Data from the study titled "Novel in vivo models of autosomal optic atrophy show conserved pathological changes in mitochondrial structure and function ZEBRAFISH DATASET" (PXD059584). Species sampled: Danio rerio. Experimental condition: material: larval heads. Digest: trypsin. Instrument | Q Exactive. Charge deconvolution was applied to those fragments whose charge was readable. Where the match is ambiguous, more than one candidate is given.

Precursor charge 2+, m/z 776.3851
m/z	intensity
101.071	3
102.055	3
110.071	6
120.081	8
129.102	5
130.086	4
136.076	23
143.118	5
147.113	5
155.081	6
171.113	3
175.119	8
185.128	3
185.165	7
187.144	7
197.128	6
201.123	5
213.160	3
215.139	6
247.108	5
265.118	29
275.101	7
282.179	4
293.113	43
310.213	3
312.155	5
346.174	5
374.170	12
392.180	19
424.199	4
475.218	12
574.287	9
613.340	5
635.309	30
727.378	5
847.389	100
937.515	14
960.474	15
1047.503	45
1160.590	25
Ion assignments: 175.12 [y(1)], 635.31 [y(6)], 847.39 [y(8)], 424.20 [y(8)^2+], 960.47 [y(9)], 1047.50 [y(10)], 1160.59 [y(11)], 293.11 [b(2)], 392.18 [b(3)], 275.10 [b(2)-H2O], 374.17 [b(3)-H2O], 574.29 [b(5)-H2O], 102.06 [a(1)], 265.12 [a(2)], 185.17 [int VI-CO], 201.12 [int IS], 213.16 [int VI], 101.07 [Imm-Q], 136.08 [Imm-Y]
Peptide: EYVISLPDGSTQSR
Match confidence: near certain
Other contenders: nothing close
Modified residues: none
Elemental formula: C66H106N18O25
Monoisotopic mass: 1550.7577 Da
Error: -1.3 ppm
Share of listed intensity explained: 76%
Backbone bonds with an ion: 7 of 13
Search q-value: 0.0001
From protein: Nidogen 1a (nid1a, F1RAG3)
Species: Danio rerio
Order not shown by the fragments: E1-Y2, P7-D8, G9-S13